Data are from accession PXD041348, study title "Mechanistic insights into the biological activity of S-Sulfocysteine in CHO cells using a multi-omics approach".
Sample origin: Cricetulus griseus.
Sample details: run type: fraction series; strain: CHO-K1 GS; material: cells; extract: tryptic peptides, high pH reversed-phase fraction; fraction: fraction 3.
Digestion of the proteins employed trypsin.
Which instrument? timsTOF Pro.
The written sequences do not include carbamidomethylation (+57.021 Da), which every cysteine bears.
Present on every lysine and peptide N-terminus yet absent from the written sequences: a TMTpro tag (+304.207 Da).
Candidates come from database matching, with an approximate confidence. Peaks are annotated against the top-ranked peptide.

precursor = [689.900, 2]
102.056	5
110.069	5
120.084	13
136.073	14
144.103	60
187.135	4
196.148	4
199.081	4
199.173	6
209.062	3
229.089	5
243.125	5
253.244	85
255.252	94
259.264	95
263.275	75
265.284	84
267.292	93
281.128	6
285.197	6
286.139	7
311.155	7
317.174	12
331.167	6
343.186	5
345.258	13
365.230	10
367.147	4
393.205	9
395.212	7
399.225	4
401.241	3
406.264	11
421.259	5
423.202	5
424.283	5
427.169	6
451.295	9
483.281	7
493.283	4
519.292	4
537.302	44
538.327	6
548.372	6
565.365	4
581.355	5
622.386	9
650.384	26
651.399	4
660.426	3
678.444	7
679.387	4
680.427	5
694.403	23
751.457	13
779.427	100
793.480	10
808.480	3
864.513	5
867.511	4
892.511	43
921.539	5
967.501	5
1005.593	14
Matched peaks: 102.056 E immonium, 406.264 b1, 519.292 b2-H2O, 537.302 b2, 622.386 a3, 650.384 b3, 779.427 b4, 864.513 a5, 892.511 b5, 1005.593 b6
Possible sequences:
1. TMLELINQL (prob. 65%)
2. TMLELLNQL (prob. 30%)